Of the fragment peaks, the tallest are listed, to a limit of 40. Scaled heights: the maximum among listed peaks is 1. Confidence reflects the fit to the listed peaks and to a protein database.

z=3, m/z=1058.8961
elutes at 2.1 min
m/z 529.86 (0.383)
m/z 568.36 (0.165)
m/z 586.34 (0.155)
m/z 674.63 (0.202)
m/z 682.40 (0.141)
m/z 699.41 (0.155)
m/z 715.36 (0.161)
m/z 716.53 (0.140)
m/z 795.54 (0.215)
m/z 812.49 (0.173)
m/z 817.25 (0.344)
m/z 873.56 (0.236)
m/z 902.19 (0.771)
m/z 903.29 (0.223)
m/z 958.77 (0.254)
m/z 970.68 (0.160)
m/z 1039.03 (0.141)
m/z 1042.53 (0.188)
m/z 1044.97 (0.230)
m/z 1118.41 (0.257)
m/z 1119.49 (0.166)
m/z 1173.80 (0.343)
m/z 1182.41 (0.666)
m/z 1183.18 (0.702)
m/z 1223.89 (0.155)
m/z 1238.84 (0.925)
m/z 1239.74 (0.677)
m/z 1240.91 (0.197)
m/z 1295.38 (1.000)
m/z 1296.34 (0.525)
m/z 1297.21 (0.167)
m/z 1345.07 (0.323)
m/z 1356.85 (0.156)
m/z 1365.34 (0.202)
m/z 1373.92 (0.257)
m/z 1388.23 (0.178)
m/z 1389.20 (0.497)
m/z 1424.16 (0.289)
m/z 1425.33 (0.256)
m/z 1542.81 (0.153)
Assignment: TNLASVILQM[+15.9949]TALGLGDIAAFPFVEAPDKR (confidence 99%)
Mods: oxidation on M10; Molecular formula: C143H232N36O43S; Theoretical neutral mass: 3173.6795 Da; Precursor mass error: -4.1 ppm; Matched intensity: 59%; Bonds covered: 14 of 29; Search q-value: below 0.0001; Order not fixed by the main ion series: T1-L3, V6-I7, T11-A12, G16-I18, A19-F21, P22-V24, E25-R30
What each peak is:
m/z 529.86 (0.383) y9++
m/z 568.36 (0.165) y5-H2O or b6-H2O
m/z 586.34 (0.155) y5 or b6
m/z 674.63 (0.202) y12++
m/z 682.40 (0.141) b7-NH3
m/z 699.41 (0.155) b7
m/z 715.36 (0.161) y6
m/z 716.53 (0.140) unassigned
m/z 795.54 (0.215) b8-NH3
m/z 812.49 (0.173) b8
m/z 817.25 (0.344) y15++
m/z 873.56 (0.236) y16++
m/z 902.19 (0.771) y17++
m/z 903.29 (0.223) unassigned
m/z 958.77 (0.254) y18++
m/z 970.68 (0.160) unassigned
m/z 1039.03 (0.141) unassigned
m/z 1042.53 (0.188) unassigned
m/z 1044.97 (0.230) y20++
m/z 1118.41 (0.257) y21++
m/z 1119.49 (0.166) unassigned
m/z 1173.80 (0.343) unassigned
m/z 1182.41 (0.666) y22++
m/z 1183.18 (0.702) unassigned
m/z 1223.89 (0.155) unassigned
m/z 1238.84 (0.925) y23++
m/z 1239.74 (0.677) unassigned
m/z 1240.91 (0.197) unassigned
m/z 1295.38 (1.000) y24++ or b25++
m/z 1296.34 (0.525) unassigned
m/z 1297.21 (0.167) unassigned
m/z 1345.07 (0.323) y25++
m/z 1356.85 (0.156) unassigned
m/z 1365.34 (0.202) unassigned
m/z 1373.92 (0.257) unassigned
m/z 1388.23 (0.178) y26++
m/z 1389.20 (0.497) unassigned
m/z 1424.16 (0.289) y27++
m/z 1425.33 (0.256) unassigned
m/z 1542.81 (0.153) b15

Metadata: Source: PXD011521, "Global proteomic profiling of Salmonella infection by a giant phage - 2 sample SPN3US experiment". Digest: trypsin. The peptides were measured on LTQ Orbitrap Velos. Low-resolution MS/MS; allow 0.5 m/z on fragment masses.